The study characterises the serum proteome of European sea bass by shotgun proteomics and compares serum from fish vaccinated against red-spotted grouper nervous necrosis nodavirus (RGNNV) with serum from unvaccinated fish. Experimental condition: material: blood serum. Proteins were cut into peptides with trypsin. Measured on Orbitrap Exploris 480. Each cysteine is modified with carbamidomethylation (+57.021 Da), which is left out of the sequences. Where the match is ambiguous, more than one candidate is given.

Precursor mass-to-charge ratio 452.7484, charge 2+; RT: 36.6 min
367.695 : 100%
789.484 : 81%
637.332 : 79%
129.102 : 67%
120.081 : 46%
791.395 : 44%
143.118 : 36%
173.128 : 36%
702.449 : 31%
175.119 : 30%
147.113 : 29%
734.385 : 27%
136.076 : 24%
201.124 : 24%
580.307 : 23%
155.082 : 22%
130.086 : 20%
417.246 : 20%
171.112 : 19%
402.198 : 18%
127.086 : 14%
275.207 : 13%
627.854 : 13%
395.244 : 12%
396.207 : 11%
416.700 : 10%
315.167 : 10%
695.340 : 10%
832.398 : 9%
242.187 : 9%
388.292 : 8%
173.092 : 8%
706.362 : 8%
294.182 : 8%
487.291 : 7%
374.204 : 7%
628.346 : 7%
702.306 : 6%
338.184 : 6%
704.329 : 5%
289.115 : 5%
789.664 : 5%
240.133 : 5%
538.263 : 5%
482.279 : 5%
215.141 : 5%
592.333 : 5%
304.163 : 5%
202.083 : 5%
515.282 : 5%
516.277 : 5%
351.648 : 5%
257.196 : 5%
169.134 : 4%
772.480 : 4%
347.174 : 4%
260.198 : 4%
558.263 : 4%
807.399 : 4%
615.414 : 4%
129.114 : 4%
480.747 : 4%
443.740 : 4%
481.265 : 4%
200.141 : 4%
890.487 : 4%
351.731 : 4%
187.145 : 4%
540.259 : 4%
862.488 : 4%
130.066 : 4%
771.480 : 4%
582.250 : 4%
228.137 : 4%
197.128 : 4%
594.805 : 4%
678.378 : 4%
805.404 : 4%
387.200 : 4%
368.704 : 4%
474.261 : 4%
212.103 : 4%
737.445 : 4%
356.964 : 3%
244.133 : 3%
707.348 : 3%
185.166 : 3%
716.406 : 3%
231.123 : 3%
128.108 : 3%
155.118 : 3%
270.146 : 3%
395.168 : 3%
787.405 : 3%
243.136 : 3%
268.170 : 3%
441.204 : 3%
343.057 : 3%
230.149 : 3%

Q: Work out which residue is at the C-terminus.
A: The residue is arginine (R).

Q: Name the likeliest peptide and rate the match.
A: LGPGYLER, confident

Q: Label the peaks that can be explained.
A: y1 at 175.12, y2 at 304.16, y3 at 417.25, y4 at 580.31, y5 at 637.33, y6 at 734.39, y6++ at 367.70, y7 at 791.40, y7++ at 396.21, b2 at 171.11, b3 at 268.17, y7-H2O++ at 387.20, a2 at 143.12, parent-H2O++ at 443.74, int GPG at 212.10, immonium R at 129.11, immonium Y at 136.08

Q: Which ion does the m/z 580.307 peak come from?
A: Ion y4 is the peak at m/z 580.307: the last 4 residues (YLER), charge 1+.